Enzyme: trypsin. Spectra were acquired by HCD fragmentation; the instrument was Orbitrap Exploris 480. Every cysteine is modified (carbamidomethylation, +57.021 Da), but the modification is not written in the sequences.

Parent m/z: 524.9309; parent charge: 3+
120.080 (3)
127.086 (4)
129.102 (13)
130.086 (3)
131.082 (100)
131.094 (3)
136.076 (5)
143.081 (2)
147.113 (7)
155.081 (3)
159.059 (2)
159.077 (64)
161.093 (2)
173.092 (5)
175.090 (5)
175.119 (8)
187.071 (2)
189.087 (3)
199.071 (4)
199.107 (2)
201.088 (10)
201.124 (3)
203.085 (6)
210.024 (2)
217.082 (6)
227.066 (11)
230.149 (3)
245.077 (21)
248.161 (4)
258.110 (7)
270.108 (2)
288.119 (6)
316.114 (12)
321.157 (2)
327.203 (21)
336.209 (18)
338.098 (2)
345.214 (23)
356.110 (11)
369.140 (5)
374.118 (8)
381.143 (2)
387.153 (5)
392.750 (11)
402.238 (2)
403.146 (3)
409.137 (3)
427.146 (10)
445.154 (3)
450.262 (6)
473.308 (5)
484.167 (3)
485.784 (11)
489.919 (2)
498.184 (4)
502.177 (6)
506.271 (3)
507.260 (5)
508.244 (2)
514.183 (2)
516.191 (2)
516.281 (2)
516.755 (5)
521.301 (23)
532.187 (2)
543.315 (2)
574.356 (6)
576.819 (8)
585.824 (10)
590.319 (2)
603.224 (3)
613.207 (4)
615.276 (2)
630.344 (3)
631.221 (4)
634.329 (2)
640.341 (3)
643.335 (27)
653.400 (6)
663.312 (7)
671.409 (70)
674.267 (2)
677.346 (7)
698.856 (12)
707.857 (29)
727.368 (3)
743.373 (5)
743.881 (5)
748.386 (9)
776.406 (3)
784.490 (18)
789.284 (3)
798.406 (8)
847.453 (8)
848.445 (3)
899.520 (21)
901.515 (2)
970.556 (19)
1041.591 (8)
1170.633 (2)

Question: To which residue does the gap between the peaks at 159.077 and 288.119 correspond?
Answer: Gap: 129.042 | Match: glutamate (E) | Residue mass: 129.043

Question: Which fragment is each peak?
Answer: 147.113 y1 | 248.161 y2 | 345.214 y3 | 473.308 y4 | 574.356 y5 | 671.409 y6 | 336.209 y6(2+) | 784.490 y7 | 392.750 y7(2+) | 899.520 y8 | 450.262 y8(2+) | 970.556 y9 | 485.784 y9(2+) | 1041.591 y10 | 521.301 y10(2+) | 1170.633 y11 | 585.824 y11(2+) | 643.335 y12(2+) | 707.857 y13(2+) | 743.373 y14(2+) | 159.077 b2 | 288.119 b3 | 403.146 b4 | 532.187 b5 | 603.224 b6 | 674.267 b7 | 789.284 b8 | 663.312 b13(2+) | 129.102 y1-18 | 130.086 y1-17 | 230.149 y2-18 | 327.203 y3-18 | 653.400 y6-18 | 576.819 y11-18(2+) | 634.329 y12-18(2+) | 698.856 y13-18(2+) | 270.108 b3-18 | 514.183 b5-18 | 131.082 a2 | 143.081 int. AA | 173.092 int. AE-28 | 187.071 int. AD | 199.107 int. PT | 201.088 int. AE | 217.082 int. ED-28 | 227.066 int. ED-18 | 245.077 int. ED | 258.110 int. AAD | 316.114 int. AED | 356.110 int. EDE-18 | 374.118 int. EDE | 387.153 int. DEAA | 445.154 int. AEDE | 743.881 y14(2+) M+1

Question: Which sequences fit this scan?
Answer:
  SAEDEAADLPTKPTK, almost certain

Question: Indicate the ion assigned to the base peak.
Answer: m/z 131.082 is due to a2, that is, the first 2 residues (SA), charge 1+, minus CO.